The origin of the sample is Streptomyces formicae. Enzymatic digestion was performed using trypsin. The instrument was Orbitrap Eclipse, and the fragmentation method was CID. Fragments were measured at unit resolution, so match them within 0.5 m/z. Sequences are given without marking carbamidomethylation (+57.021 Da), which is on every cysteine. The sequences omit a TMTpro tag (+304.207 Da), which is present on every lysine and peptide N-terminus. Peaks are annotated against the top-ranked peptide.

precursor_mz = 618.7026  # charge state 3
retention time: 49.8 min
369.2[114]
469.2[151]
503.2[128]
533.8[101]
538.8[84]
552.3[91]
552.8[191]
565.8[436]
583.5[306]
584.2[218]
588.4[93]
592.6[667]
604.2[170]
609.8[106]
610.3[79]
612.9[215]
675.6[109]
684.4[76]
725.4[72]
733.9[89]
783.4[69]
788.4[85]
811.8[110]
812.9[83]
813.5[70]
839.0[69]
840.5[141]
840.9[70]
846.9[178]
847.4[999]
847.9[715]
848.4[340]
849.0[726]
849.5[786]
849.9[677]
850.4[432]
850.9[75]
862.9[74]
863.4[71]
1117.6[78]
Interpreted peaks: b1++ at 369.2 | y4-H2O+ or b3++ at 469.2 | b4++ at 533.8 | b5++ at 584.2 | y5+ at 588.4 | precursor-H2O+++ at 612.9 | b7-H2O++ at 675.6 | b7++ at 684.4 | b8++ at 733.9 | b9++ at 783.4 | y7+ at 788.4 | b10++ at 840.5 | y10+ at 1117.6
Sequence: KAEETVTVVNR
Assignment confidence: 90%
Intensity explained: 16%
Protein: Putative septum site-determining protein (KY5_5138, A0A291QF65)
Precursor neutral mass: 1853.086 Da
Residues whose order the peaks leave open: A2-E4